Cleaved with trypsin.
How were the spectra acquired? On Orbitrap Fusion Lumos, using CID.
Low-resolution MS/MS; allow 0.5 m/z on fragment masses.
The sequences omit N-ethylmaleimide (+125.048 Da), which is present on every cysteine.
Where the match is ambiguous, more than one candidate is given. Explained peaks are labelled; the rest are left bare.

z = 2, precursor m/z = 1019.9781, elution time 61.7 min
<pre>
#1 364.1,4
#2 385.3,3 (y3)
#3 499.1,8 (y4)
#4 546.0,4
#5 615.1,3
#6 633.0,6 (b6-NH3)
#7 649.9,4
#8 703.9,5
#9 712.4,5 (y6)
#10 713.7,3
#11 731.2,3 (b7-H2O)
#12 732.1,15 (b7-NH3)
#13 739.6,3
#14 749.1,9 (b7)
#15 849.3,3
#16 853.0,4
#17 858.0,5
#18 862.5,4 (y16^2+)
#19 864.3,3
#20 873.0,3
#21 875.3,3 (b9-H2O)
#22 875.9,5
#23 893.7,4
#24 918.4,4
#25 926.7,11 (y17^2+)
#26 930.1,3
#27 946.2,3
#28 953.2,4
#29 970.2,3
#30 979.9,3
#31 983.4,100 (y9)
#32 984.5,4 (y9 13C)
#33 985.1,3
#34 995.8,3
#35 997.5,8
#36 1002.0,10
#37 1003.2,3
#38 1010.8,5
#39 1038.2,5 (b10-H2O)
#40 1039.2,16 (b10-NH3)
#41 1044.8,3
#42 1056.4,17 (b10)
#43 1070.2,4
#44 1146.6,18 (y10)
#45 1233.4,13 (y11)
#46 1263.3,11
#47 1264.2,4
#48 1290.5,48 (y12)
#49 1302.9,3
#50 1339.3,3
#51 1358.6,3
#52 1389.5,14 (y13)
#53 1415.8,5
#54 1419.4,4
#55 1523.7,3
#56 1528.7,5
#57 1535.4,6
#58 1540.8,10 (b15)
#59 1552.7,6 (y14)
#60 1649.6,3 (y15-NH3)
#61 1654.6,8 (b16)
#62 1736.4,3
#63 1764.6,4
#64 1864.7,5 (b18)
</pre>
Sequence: DAEGNYVGSYPSSNVNPLR
ID confidence: near certain, 99%
PTMs: none
Theoretical neutral mass: 2037.9392 Da
Matched intensity: 67%
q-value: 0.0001
Observed mass: 2037.942 Da